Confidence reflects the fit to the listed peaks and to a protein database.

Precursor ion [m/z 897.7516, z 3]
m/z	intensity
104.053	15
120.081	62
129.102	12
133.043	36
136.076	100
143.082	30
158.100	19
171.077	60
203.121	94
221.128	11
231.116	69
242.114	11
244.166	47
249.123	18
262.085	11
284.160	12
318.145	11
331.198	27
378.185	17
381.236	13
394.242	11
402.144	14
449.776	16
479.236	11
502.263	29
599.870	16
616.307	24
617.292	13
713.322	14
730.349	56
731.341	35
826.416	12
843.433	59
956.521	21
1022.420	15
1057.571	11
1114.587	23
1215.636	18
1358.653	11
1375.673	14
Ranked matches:
  MVFTSSADGGSYIC(cam)TGTLLNNGNSPK | 99%
Modifications: carbamidomethylation on C14
Chemical formula: C113H179N31O41S2
Precursor mass error: +0.5 ppm
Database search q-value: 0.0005
Order not fixed by the main ion series: M1-V2, S5-S11, Y12-I13, G22-N23, P25-K26
Ion assignments:
ion	m/z
y2	244.166
y3	331.198
y5	502.263
y6	616.307
y7	730.349
y8	843.433
y9	956.521
y10	1057.571
y11	1114.587
y12	1215.636
y13	1375.673
y15++	826.416
b2	231.116
b3	378.185
b4	479.236
y1-H2O	129.102
y7-NH3	713.322
b11-H2O	1022.420
a2	203.121
int FT-CO	221.128
int FT	249.123
int C(cam)T	262.085
imm M	104.053
imm F	120.081
imm C(cam)	133.043
imm Y	136.076

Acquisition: Digested with trypsin. Instrument and fragmentation method: Q Exactive, HCD.